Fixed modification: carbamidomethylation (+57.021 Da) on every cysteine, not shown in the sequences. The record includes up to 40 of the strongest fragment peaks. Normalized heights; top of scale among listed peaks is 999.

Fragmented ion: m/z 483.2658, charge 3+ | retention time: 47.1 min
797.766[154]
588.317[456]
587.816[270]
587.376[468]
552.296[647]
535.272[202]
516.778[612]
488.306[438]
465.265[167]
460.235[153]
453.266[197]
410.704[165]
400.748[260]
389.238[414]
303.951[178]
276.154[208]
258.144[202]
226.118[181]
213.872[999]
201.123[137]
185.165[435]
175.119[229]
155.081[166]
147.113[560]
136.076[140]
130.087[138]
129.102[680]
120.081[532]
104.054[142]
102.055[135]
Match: KIMGGSGTEVVLEK - 90%
Chemical formula: C62H110N16O21S
Monoisotopic mass: 1446.7752 Da
Precursor error: +0.2 ppm
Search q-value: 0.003
Order taken from the database: K1-E9
What each peak is:
797.766[154] = none
588.317[456] = none
587.816[270] = none
587.376[468] = y5
552.296[647] = none
535.272[202] = none
516.778[612] = none
488.306[438] = y4
465.265[167] = none
460.235[153] = none
453.266[197] = none
410.704[165] = none
400.748[260] = none
389.238[414] = y3
303.951[178] = none
276.154[208] = y2
258.144[202] = y2-18
226.118[181] = none
213.872[999] = none
201.123[137] = none
185.165[435] = none
175.119[229] = none
155.081[166] = none
147.113[560] = y1
136.076[140] = none
130.087[138] = y1-17
129.102[680] = y1-18
120.081[532] = none
104.054[142] = immonium M
102.055[135] = immonium E

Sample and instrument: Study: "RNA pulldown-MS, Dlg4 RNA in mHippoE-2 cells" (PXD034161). The sample was prepared from Mus musculus. Proteolytic enzyme: trypsin. Acquisition was done on Q Exactive HF.